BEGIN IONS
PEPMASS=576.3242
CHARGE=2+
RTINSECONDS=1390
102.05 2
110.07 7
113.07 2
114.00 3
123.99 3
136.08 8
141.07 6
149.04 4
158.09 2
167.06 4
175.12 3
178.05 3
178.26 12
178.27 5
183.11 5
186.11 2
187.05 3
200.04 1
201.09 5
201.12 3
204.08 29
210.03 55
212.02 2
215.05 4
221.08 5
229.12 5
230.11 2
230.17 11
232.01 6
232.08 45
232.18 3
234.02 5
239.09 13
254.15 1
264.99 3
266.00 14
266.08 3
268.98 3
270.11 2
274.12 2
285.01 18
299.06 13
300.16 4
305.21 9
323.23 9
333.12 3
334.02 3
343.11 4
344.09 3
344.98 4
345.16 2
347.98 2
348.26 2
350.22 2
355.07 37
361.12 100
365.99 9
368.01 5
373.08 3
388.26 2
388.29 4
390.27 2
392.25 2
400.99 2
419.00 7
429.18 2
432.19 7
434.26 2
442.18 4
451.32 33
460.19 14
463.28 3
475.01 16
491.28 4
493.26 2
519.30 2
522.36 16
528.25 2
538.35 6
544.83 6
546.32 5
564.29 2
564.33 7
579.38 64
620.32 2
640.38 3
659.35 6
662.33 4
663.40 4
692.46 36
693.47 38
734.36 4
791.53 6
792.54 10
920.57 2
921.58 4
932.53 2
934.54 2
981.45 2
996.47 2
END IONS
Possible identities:
* C[Carbamidomethyl]AEVIGAK[TMTpro] (prob. 99%)
Modifications: carbamidomethylation on C1 and a TMTpro tag on K8 | Elemental formula: C43[13C]7H87N11[15N]2O15S | Calculated monoisotopic mass: 1150.6341 Da | Mass error: -0.2 ppm | Intensity explained: 45% | Backbone bonds with an ion: 6 of 7 | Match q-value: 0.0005 | Source protein: Isoleucine--tRNA ligase, mitochondrial (Iars2, Q8BIJ6) | Residues: 1005-1012
Fragment ions:
- 102.05: imm. E
- 201.09: int AE
- 201.12: int EV-CO
- 204.08: a2
- 229.12: int EV
- 232.08: b2
- 300.16: int AEV
- 305.21: tag ion
- 333.12: a3
- 343.11: b3-H2O
- 361.12: b3
- 432.19: a4
- 442.18: b4-H2O
- 451.32: y1
- 460.19: b4
- 522.36: y2
- 579.38: y3
- 692.46: y4
- 791.53: y5
- 920.57: y6

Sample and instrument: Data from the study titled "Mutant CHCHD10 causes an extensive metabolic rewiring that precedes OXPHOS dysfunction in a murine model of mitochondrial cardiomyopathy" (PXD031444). The sample is from Mus musculus. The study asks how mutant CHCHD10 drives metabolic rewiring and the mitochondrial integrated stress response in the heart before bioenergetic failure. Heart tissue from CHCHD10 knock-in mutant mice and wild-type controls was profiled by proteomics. The proteins underwent trypsin digestion. Acquisition: HCD on Orbitrap Fusion Lumos.